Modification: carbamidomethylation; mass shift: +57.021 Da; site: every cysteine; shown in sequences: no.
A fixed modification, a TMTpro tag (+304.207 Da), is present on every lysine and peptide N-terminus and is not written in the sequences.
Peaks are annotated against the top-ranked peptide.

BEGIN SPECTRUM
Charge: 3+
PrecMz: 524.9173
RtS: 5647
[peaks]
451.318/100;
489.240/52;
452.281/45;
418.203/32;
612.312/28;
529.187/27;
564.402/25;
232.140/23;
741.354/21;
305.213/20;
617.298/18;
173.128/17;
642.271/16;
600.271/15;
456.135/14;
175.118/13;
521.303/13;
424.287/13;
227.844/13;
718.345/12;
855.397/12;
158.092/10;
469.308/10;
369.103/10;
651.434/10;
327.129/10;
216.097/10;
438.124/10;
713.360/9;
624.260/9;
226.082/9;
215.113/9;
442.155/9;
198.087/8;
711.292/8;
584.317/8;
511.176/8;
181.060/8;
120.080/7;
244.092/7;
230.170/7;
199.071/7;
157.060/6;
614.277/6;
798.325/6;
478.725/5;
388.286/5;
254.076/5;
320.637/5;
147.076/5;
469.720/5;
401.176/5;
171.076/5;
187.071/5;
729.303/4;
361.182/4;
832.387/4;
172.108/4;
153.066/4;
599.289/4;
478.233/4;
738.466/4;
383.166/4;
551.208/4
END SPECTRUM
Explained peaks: [(120.080, "F immonium"), (158.092, "y1-NH3"), (175.118, "y1"), (187.071, "internal-GE"), (198.087, "internal-NT-H2O"), (215.113, "y2-NH3"), (216.097, "internal-NT"), (226.082, "internal-EN-H2O"), (232.140, "y2"), (244.092, "internal-EN"), (305.213, "whole tag"), (361.182, "y3"), (401.176, "y4-NH3"), (418.203, "y4"), (424.287, "a1"), (452.281, "b1"), (489.240, "y5"), (584.317, "a2"), (599.289, "y6-H2O"), (600.271, "y6-NH3"), (612.312, "b2"), (617.298, "y6"), (713.360, "a3"), (718.345, "y7"), (741.354, "b3"), (832.387, "y8"), (855.397, "b4")]
Candidate sequences:
  FCENTQAGEGR 0.99
Mods: only the fixed ones; Elemental formula: C58[13C]7H102N18[15N]2O23S; Monoisotopic mass: 1571.7323 Da; Precursor mass error: -1.4 ppm; Intensity explained: 50%; From protein: Golgi apparatus protein 1 (GLG1, Q92896); Location: 323-333; Taxon: Homo sapiens; Neutral mass: 1571.730 Da; Order not shown by the fragments: none

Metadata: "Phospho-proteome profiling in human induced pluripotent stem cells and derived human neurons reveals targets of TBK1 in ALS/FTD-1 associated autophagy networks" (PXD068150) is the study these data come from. Sample from Homo sapiens. Sample conditions: method: TMTpro 18-plex, Orbitrap HCD MS2. Proteolysis: trypsin. Fragmentation method: HCD.